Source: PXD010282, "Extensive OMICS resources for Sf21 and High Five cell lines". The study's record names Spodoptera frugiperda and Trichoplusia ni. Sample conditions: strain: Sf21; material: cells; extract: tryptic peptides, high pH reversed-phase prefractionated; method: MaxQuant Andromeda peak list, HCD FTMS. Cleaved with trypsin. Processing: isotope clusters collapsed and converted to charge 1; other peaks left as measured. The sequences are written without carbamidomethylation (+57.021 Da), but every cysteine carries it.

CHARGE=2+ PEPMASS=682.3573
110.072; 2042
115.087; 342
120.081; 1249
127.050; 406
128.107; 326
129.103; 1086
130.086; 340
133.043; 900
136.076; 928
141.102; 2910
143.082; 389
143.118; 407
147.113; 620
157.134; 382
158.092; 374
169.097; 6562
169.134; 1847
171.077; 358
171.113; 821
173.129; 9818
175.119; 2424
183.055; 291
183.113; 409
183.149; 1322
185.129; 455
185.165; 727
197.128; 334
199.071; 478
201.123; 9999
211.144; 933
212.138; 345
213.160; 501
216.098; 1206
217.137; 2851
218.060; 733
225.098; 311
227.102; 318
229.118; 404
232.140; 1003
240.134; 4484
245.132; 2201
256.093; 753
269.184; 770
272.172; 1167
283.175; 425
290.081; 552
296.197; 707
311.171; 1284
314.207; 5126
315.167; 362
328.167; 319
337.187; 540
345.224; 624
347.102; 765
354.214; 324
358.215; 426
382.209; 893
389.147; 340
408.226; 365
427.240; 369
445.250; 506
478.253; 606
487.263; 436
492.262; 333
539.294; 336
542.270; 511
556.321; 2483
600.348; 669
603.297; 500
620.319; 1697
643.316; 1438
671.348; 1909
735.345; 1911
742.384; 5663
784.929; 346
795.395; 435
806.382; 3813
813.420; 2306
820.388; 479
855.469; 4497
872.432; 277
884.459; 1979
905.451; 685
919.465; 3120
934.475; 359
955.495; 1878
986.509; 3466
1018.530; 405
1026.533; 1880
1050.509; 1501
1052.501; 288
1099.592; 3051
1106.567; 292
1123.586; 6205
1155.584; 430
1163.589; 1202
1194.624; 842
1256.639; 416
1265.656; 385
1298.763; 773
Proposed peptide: TVLMLADQM[Oxidation]LGR (confidence 99%)
Mods: oxidation on M9; Error: +0.1 ppm; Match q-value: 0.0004; Residues whose order the peaks leave open: T1-V2
Peak labels: 175.12 [y(1)], 232.14 [y(2)], 345.22 [y(3)], 492.26 [y(4)], 620.32 [y(5)], 735.35 [y(6)], 806.38 [y(7)], 919.47 [y(8)], 1050.51 [y(9)], 1163.59 [y(10)], 201.12 [b(2)], 314.21 [b(3)], 445.25 [b(4)], 158.09 [y(1)-NH3], 556.32 [y(5)-CH4SO], 603.30 [y(5)-NH3], 671.35 [y(6)-CH4SO], 742.38 [y(7)-CH4SO], 855.47 [y(8)-CH4SO], 986.51 [y(9)-CH4SO], 1099.59 [y(10)-CH4SO], 183.11 [b(2)-H2O], 296.20 [b(3)-H2O], 427.24 [b(4)-H2O], 955.50 [b(9)-CH4SO], 173.13 [a(2)], 358.22 [internal LML]